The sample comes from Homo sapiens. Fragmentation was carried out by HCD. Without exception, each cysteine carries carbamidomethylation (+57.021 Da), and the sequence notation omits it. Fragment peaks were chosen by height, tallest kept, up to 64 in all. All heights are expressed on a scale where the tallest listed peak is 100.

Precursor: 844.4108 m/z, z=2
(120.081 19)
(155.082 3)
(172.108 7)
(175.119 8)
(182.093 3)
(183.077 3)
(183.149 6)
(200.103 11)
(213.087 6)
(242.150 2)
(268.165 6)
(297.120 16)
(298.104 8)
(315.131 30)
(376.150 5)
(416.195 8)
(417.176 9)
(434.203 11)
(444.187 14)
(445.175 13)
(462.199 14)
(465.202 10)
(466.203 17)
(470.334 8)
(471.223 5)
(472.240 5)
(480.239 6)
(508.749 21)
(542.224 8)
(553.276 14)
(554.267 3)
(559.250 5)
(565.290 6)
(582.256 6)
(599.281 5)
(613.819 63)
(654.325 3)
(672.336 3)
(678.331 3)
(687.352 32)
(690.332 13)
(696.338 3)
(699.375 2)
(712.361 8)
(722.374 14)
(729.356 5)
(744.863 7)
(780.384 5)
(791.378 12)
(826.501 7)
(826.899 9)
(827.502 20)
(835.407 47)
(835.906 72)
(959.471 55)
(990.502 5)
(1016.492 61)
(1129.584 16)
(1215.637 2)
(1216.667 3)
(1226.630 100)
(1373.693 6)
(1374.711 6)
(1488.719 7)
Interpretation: QAN[Deamidated]FPLGPATHGGTYR [99%]
Mods: deamidation on N3
Molecular formula: C75H110N22O23
Calculated monoisotopic mass: 1686.8114 Da
Error: -2.6 ppm
Matched intensity: 80%
Precursor neutral mass: 1686.807 Da
Fragment assignments:
120.081: imm. F
155.082: int. GP
172.108: a2
175.119: y1
182.093: b2-18
183.077: b2-17
200.103: b2
268.165: int. PLG
297.120: b3-18
298.104: b3-17
315.131: b3
434.203: a4
444.187: b4-18
445.175: b4-17
462.199: b4
480.239: y9^2
508.749: y10^2
542.224: b5-17
553.276: y5
559.250: b5
565.290: y11^2
613.819: y12^2
654.325: b6-18
672.336: b6
687.352: y13^2
690.332: y6
729.356: b7
744.863: y14^2
780.384: y15^2
791.378: y7
835.407: parent-18^2
835.906: parent-17^2
959.471: y9
1016.492: y10
1129.584: y11
1226.630: y12
1373.693: y13
1488.719: y14